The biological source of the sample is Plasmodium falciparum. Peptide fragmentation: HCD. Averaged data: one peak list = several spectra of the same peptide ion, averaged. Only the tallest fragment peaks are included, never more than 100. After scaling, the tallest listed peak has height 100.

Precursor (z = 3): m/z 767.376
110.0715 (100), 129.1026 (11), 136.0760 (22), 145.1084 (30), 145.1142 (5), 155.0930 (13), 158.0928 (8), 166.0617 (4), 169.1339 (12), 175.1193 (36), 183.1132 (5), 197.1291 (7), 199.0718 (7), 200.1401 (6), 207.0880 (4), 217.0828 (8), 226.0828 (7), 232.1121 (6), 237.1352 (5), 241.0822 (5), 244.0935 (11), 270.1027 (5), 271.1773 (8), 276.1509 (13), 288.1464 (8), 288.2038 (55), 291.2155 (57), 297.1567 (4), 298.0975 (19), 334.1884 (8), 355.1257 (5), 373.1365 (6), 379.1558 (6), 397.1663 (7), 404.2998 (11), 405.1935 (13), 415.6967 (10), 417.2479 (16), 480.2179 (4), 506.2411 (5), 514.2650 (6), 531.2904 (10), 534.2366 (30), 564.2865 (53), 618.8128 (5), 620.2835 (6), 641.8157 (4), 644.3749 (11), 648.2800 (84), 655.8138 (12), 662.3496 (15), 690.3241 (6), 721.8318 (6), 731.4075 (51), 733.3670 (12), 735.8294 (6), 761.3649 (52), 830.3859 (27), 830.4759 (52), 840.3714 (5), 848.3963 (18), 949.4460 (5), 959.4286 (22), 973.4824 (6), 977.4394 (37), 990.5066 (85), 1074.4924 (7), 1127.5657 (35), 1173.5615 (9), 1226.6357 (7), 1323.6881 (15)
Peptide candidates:
#1 [iTRAQ4plex]-MEENLSEPVHC[Carbamidomethyl]VSLNEIR	0.99
Modifications: an iTRAQ 4-plex tag on the N-terminus and carbamidomethylation on C11 | Chemical formula: C93[13C]3H158N27[15N]O33S2 | Calculated mass: 2299.1059 Da | Share of listed intensity explained: 84%
Fragment assignments:
Imm-H: 110.07
cleaved tag: 145.11
y1-NH3: 158.09
internal-PV-CO: 169.13
y1: 175.12
internal-PV: 197.13
internal-SE-H2O: 199.07
internal-SE: 217.08
internal-EN-H2O: 226.08
internal-VH: 237.14
internal-EN: 244.09
internal-HC[Carbamidomethyl]-CO: 270.10
y2-NH3: 271.18
b1: 276.15
y2: 288.20
internal-HC[Carbamidomethyl]: 298.10
internal-PVH: 334.19
internal-EEN-H2O: 355.13
internal-EEN: 373.14
internal-VHC[Carbamidomethyl]: 397.17
b2: 405.19
y3: 417.25
a3: 506.24
y4-NH3: 514.27
y4: 531.29
b3: 534.24
y9++: 564.29
a4: 620.28
y5: 644.37
b4: 648.28
b10++: 655.81
y11++: 662.35
y6: 731.41
a5: 733.37
b11++: 735.83
b5: 761.36
b6-H2O: 830.39
y7: 830.48
b6: 848.40
a7: 949.45
b7-H2O: 959.43
y8-NH3: 973.48
b7: 977.44
y8: 990.51
b8: 1074.49
y9: 1127.57
b9: 1173.56
y10: 1226.64
y11: 1323.69